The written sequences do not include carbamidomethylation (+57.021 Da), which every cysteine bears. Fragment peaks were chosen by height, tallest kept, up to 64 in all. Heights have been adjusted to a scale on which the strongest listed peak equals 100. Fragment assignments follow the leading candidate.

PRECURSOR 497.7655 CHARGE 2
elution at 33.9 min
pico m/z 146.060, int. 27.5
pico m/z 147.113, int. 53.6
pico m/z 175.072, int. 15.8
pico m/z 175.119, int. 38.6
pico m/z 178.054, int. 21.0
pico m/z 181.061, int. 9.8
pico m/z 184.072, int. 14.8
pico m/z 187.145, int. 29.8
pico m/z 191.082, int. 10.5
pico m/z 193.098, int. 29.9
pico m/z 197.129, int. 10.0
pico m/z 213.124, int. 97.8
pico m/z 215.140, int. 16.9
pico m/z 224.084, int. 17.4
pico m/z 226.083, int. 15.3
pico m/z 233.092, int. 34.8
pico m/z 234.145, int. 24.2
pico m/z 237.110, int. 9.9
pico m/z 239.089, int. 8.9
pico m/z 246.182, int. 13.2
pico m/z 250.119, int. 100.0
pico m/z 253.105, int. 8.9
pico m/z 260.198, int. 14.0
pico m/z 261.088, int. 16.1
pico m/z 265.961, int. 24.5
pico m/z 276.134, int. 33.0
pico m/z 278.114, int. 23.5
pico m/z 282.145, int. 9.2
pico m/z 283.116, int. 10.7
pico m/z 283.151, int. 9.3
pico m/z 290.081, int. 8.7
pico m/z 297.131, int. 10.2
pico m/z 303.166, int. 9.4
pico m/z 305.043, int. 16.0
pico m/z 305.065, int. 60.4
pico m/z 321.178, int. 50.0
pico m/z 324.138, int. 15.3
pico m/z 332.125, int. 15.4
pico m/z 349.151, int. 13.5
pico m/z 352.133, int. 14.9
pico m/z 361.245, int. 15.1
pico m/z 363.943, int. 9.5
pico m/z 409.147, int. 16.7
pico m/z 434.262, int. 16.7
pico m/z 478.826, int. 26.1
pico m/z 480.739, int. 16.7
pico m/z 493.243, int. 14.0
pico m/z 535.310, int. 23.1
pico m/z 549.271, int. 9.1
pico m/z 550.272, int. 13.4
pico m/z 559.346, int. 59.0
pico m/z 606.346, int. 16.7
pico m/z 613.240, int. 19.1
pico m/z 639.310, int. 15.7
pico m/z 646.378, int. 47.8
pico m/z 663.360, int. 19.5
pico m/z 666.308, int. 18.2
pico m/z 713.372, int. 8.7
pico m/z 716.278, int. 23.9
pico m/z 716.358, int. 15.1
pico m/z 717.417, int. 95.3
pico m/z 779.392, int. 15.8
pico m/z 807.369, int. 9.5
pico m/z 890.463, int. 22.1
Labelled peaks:
147.113 → y(1)
250.119 → a(2)
260.198 → y(2)
261.088 → b(2)-NH3
278.114 → b(2)
332.125 → b(3)-NH3
349.151 → b(3)
361.245 → y(3)
559.346 → y(5)
646.378 → y(6)
717.417 → y(7)
Sequence: NYASPTTLK
Probability correct: 0.99
Theoretical neutral mass: 993.5131 Da | Backbone bonds with an ion: 6 of 8 | Protein match: Protocadherin Fat 2 (Fat2, Q5F226) | Order not shown by the fragments: N1-Y2, P5-T6

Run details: Species: Mus musculus. Sample details: material: cerebrospinal fluid. Enzyme: trypsin. The peptide ions were fragmented by HCD; the mass spectrometer was Q Exactive HF.